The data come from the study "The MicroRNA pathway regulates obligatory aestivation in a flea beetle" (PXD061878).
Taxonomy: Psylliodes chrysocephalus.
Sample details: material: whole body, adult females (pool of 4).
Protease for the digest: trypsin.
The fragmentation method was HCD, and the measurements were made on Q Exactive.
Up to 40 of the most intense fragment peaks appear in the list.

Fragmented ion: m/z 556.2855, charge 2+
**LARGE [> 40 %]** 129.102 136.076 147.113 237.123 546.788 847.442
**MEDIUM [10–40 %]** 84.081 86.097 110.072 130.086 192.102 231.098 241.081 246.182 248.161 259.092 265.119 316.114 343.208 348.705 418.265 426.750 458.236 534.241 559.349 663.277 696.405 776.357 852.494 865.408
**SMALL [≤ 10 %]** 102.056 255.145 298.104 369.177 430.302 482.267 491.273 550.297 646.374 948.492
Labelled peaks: 84.081 is K-17 immonium, 102.056 is E immonium, 129.102 is y1-18, 130.086 is y1-17, 136.076 is Y immonium, 147.113 is y1, 237.123 is a2, 248.161 is y2, 265.119 is b2, 418.265 is y4, 646.374 is y6, 847.442 is y8, 948.492 is y9
Rank 1: YTSNVEAVTK (0.99)
Elemental formula: C48H78N12O18; Calculated monoisotopic mass: 1110.5557 Da; Error: +0.7 ppm; Protein's organism: Psylliodes chrysocephalus; Neutral mass: 1110.556 Da; Stretches of unproven order: S3-N4, V5-E6, A7-V8
Probably co-isolated: EEGVHELAVK, 2+, precursor 555.79. Ions: 246.182 is y2, 259.092 is b2, 316.114 is b3, 430.302 is y4, 696.405 is y6, 852.494 is y8, 865.408 is b8